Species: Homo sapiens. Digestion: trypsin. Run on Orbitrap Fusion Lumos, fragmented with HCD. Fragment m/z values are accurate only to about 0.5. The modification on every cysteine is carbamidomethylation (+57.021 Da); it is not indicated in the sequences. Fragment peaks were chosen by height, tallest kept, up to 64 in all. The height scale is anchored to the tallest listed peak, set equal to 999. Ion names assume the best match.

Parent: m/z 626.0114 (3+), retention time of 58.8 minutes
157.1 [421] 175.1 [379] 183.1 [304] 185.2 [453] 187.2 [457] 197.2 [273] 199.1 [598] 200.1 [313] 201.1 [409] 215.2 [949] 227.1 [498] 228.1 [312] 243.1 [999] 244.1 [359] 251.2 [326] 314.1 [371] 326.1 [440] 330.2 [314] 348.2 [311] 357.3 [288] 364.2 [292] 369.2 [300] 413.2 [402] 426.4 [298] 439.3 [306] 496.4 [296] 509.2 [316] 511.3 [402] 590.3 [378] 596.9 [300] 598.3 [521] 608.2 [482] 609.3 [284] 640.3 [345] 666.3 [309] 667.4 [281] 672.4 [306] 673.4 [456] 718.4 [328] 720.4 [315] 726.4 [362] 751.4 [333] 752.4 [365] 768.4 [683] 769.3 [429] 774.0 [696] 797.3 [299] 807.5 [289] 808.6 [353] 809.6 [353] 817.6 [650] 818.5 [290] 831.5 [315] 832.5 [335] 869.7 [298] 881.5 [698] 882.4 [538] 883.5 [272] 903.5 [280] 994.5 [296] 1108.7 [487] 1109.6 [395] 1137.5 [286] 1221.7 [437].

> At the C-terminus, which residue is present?
Lysine, symbol K.

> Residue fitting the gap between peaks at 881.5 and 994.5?
The gap comes to 113.0. The residue that fits is leucine or isoleucine (L/I), residue mass 113.1.

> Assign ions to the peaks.
* 511.3 = y(4)
* 640.3 = y(5) +E
* 881.5 = y(7) +IQ
* 994.5 = y(8) +I
* 1221.7 = y(10) +LN
* 774.0 = y(13)^2 +PEV
* 817.6 = y(14)^2 +S
* 243.1 = b(2) +IE
* 330.2 = b(3) +S
* 215.2 = a(2)
* 768.4 = y(6) or b(7)
* 1108.7 = b(10) or y(9)

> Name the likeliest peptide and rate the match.
IESPEVLNIIQENHIK
Reliability: 99%

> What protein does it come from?
Ryanodine receptor 1 (RYR1, P21817), residues 568 to 583.